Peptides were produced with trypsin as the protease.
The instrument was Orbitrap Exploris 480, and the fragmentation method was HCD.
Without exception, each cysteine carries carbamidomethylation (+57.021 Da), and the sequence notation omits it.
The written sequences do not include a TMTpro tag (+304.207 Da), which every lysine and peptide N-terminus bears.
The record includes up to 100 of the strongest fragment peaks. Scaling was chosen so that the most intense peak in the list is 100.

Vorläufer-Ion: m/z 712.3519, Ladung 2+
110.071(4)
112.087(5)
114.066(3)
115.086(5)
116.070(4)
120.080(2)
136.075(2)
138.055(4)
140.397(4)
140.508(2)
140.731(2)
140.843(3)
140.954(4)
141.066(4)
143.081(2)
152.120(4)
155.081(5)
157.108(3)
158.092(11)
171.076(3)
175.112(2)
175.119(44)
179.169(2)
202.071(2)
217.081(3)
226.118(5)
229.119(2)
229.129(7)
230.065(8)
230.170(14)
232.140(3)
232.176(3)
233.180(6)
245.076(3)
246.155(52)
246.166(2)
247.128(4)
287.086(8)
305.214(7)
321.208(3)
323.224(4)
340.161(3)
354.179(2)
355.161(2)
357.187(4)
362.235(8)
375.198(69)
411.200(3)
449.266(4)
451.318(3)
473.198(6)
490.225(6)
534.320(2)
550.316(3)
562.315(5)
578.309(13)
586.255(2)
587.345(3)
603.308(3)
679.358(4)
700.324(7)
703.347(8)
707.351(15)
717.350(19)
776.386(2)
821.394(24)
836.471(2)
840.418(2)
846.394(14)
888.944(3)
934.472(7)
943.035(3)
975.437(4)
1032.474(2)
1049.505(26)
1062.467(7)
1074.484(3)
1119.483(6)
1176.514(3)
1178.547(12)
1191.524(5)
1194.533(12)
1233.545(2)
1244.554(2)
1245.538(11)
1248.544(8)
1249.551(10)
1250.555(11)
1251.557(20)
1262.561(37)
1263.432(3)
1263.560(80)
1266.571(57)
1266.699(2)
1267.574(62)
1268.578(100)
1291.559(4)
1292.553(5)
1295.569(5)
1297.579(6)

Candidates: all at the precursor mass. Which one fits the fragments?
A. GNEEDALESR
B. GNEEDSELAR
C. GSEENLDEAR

C
The b and y ion matches total 3 for A, 5 for B and 17 for C.

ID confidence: 99%
Annotated peaks: y1+ = 175.119 | y2+ = 246.155 | y3+ = 375.198 | y4+ = 490.225 | y5+ = 603.308 | y6+ = 717.350 | y7+ = 846.394 | y8+ = 975.437 | y9+ = 1062.467 | b1+ = 362.235 | b2+ = 449.266 | b3+ = 578.309 | b4+ = 707.351 | b5+ = 821.394 | b6+ = 934.472 | b7+ = 1049.505 | b8+ = 1178.547 | y1-H2O+ = 157.108 | y1-NH3+ = 158.092 | y2-NH3+ = 229.129 | y3-H2O+ = 357.187 | y4-NH3+ = 473.198 | y6-NH3+ = 700.324 | b7-NH3+ = 1032.474 | a3+ = 550.316 | a4+ = 679.358 | p-H2O++ = 703.347 | imm. R-NH3 = 112.087 | cleaved tag = 305.214